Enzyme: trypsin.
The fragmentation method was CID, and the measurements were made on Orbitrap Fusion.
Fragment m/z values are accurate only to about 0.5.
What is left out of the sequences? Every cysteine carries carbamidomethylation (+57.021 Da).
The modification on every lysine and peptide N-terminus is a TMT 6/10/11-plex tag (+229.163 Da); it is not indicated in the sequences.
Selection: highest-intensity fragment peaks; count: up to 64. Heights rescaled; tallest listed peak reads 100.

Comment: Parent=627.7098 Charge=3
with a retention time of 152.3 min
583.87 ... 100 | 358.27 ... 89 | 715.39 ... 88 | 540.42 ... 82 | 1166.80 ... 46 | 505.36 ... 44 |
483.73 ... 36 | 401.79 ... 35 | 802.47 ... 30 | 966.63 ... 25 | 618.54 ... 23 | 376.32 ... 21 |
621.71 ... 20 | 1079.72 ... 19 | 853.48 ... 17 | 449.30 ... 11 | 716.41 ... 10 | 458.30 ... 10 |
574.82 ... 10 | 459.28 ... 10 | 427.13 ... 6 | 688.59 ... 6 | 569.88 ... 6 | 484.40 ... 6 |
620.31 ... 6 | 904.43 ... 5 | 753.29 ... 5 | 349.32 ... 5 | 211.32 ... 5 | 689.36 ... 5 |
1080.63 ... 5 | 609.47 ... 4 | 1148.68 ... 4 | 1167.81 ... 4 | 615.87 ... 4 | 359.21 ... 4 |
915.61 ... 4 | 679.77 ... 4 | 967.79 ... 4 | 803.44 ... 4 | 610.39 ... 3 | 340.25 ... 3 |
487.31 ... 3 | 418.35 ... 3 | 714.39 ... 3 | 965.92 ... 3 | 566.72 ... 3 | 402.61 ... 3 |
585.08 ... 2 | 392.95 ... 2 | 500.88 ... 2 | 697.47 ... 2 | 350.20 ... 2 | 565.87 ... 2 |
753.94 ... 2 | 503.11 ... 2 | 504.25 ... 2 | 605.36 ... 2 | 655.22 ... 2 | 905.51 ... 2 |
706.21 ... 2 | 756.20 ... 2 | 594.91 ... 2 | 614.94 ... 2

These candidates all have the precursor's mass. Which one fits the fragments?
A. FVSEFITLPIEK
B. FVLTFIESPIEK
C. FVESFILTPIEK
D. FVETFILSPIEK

D
Matched b and y ions: 8 for A, 10 for B, 9 for C and 16 for D.

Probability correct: 99%
Peak labels:
m/z 349.32: a(1)
m/z 358.27: y(1)-H2O or y(4) 2+
m/z 376.32: y(1)
m/z 401.79: y(5) 2+
m/z 449.30: y(6)-H2O 2+
m/z 458.30: y(6) 2+ or b(2)-H2O
m/z 483.73: b(6) 2+
m/z 487.31: y(2)-H2O
m/z 505.36: y(2)
m/z 540.42: b(7) 2+
m/z 574.82: b(8)-H2O 2+
m/z 583.87: b(8) 2+
m/z 605.36: b(3)
m/z 618.54: y(3)
m/z 621.71: p-H2O 3+
m/z 697.47: y(4)-H2O
m/z 715.39: y(4)
m/z 716.41: y(4) M+1
m/z 802.47: y(5)
m/z 803.44: y(5) M+1
m/z 853.48: b(5)
m/z 915.61: y(6)
m/z 966.63: b(6)
m/z 967.79: b(6) M+1
m/z 1079.72: b(7)
m/z 1080.63: b(7) M+1
m/z 1148.68: b(8)-H2O
m/z 1166.80: b(8)
m/z 1167.81: b(8) M+1